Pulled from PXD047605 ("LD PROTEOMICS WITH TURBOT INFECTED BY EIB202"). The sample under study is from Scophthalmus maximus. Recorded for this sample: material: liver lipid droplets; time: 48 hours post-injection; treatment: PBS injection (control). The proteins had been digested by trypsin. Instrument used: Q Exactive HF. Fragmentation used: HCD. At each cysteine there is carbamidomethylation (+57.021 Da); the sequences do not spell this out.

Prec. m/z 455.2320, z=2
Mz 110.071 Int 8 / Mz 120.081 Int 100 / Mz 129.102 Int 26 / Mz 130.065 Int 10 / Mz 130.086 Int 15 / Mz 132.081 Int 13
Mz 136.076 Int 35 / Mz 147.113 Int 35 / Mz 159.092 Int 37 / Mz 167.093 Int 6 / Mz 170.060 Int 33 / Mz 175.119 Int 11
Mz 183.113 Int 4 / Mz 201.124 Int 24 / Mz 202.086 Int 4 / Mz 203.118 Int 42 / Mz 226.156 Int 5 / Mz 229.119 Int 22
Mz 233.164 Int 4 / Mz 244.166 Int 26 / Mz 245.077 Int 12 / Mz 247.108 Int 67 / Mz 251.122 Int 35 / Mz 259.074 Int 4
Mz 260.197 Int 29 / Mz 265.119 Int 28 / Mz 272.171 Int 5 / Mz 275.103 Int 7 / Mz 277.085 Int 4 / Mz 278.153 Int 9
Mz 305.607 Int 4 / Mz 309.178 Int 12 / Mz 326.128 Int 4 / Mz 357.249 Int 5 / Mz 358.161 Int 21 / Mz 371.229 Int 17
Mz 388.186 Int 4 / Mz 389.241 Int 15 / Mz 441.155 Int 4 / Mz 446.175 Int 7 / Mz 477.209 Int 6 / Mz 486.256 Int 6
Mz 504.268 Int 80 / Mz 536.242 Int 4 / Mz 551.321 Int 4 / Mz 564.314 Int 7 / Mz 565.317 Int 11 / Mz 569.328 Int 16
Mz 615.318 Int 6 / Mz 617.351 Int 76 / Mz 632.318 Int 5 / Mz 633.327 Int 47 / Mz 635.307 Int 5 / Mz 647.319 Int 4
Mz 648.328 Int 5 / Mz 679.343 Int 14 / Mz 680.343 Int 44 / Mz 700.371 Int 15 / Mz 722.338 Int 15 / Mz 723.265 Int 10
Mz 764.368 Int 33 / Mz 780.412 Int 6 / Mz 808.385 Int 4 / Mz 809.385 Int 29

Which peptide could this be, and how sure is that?
  EYLDELK (0.99)

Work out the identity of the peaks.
{"129.102": "y1-H2O", "130.086": "y1-NH3", "136.076": "immonium Y", "147.113": "y1", "260.197": "y2", "265.119": "a2", "275.103": "b2-H2O", "309.178": "y5++", "358.161": "int(LDE)", "371.229": "y3-H2O", "388.186": "b3-H2O", "389.241": "y3", "486.256": "y4-H2O", "504.268": "y4", "617.351": "y5", "780.412": "y6"}

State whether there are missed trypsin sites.
Missed cleavages: none.

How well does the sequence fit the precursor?
We calculate m/z 455.2318, so the error is +0.4 ppm.

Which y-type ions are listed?
y1, y2, y3, y4, y5 and y6.